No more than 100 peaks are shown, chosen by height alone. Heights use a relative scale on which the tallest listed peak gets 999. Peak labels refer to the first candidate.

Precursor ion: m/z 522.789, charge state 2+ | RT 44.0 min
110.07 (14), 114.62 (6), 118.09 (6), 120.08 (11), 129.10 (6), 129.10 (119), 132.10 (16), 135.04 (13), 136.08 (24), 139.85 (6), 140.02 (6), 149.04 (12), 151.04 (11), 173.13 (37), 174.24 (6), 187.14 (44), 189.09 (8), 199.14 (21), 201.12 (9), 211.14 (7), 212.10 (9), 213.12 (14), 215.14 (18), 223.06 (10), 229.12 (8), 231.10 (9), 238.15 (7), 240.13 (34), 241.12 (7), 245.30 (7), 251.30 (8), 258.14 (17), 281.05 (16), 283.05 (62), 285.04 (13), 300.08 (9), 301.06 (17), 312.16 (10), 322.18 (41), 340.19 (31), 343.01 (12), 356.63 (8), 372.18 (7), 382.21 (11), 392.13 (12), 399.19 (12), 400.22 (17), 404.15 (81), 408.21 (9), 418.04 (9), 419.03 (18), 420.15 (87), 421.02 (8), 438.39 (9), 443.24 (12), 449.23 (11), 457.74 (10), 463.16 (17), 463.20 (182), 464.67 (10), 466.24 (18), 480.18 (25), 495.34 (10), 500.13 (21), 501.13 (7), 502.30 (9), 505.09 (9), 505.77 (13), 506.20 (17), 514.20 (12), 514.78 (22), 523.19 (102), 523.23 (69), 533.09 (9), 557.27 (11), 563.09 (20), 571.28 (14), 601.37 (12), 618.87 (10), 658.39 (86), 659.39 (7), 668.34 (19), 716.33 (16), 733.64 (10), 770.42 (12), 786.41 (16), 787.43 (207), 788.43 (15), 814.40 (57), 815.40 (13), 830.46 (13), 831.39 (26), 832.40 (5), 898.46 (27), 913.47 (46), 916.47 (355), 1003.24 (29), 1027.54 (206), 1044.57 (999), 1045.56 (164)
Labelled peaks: [(1044.57, "p+"), (916.47, "y8+"), (787.43, "y7+"), (1045.56, "p+ isotope"), (658.39, "y6+"), (814.40, "b7+"), (913.47, "b8+"), (240.13, "b2-H2O+"), (898.46, "y8-H2O+"), (258.14, "b2+"), (786.41, "a7+"), (132.10, "y1+"), (788.43, "y7+ isotope"), (399.19, "b7-NH3++"), (601.37, "y5+"), (502.30, "y4+"), (241.12, "b2-NH3+"), (659.39, "y6+ isotope")]
Peptide call: KEEGVRDVL (prob. 0.99)
PTMs: none; Share of listed intensity explained: 52%; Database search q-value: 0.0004; Precursor neutral mass: 1043.563 Da; Order not shown by the fragments: R6-D7

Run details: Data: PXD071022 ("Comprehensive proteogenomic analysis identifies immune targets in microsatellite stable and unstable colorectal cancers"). The sample was taken from Homo sapiens. Recorded for this sample: material: primary tumor tissue (colon); clinical group: colorectal adenocarcinoma; extract: HLA class I peptides (W6/32 immunoprecipitation). Enzyme: none (no digestion step). For these measurements the instrument was Orbitrap Ascend.